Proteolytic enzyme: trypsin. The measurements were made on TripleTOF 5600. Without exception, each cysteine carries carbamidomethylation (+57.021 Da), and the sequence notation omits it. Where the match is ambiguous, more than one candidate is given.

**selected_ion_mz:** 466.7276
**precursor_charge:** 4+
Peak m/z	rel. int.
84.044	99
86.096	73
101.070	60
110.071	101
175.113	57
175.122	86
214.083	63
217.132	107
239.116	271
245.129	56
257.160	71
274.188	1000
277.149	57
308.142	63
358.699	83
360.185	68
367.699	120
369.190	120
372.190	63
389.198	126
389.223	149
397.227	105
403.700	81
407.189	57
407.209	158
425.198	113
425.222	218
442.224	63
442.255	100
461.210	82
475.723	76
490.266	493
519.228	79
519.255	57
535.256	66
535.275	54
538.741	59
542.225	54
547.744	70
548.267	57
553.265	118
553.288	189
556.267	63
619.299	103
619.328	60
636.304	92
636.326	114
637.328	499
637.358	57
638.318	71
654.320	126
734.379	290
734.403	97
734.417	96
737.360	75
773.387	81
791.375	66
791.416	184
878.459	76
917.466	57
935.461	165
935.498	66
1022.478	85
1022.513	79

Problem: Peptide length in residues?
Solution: Number of residues: 18.

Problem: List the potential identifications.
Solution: HTSVQTTSSGSGPFTDVR (0.99)

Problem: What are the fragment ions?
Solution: y2 (274.188), y5 (637.328), y4 (490.266), y6 (734.379), b2 (239.116), b4 (425.222), y7 (791.416), y9 (935.461), b4-H2O (407.209), b6 (654.320), b7-H2O++ (369.190), y6++ (367.699), b5 (553.265), int. PF-CO (217.132), Imm-H (110.071), Imm-Q-NH3 (84.044), b6-H2O (636.304), y1 (175.122), y10 (1022.478), y7-H2O (773.387), b7-H2O (737.360), y2-NH3 (257.160), b5-H2O (535.256), y3-NH3 (372.190), y5-H2O (619.328), y9-H2O (917.466), int. PF (245.129)